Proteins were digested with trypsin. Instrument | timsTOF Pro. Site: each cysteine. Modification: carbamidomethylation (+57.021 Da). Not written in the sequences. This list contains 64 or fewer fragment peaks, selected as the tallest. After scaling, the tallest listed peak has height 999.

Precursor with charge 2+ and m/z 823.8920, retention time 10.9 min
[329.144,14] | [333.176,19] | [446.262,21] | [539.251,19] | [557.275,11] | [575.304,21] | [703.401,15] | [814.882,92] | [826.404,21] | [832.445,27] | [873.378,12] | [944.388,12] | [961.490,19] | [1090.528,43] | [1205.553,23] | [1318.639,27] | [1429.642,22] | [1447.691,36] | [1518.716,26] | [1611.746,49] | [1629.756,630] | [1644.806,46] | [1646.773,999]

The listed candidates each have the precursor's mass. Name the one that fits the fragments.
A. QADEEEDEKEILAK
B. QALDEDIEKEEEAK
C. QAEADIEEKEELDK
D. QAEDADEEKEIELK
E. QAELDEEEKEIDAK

E. b and y ion matches: 3 for A, 4 for B, 4 for C, 4 for D and 14 for E.

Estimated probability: 99%
Fragment assignments: 333.176 = y3 +DAK; 446.262 = y4 +I; 575.304 = y5 +E; 703.401 = y6 +K; 832.445 = y7 +E; 961.490 = y8 +E; 1090.528 = y9 +E; 1205.553 = y10 +D; 1318.639 = y11 +L; 1447.691 = y12 +E; 1518.716 = y13 +A; 329.144 = b3 +QAE; 944.388 = b8; 1429.642 = b12; 539.251 = b5-H2O; 814.882 = parent-H2O++; 1646.773 = parent